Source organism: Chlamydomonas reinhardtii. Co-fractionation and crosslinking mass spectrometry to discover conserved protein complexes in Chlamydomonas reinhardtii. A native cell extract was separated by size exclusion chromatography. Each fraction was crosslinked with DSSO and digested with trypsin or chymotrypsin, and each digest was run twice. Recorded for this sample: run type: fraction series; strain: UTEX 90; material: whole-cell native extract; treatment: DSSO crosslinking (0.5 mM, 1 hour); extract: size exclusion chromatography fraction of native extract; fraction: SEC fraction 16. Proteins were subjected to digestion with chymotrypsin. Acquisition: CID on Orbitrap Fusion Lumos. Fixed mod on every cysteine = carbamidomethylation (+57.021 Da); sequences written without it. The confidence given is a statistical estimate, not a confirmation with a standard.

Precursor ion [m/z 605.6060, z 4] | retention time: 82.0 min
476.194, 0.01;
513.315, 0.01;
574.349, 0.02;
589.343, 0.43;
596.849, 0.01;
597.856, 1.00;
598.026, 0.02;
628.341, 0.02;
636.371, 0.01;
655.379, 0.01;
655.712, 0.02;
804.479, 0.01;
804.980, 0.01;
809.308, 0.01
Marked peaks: y5 at 513.315 | y6 at 628.341 | b15(2+) at 804.479 | b16(3+) at 574.349 | b17(3+) at 598.026 | b18(3+) at 636.371 | b19(3+) at 655.379 | b19(3+) M+1 at 655.712 | b15(2+) M+1 at 804.980
Candidate: VGPTRELIQKSATIILADGPARL - 0.60; alternatively another sequence or form - 0.40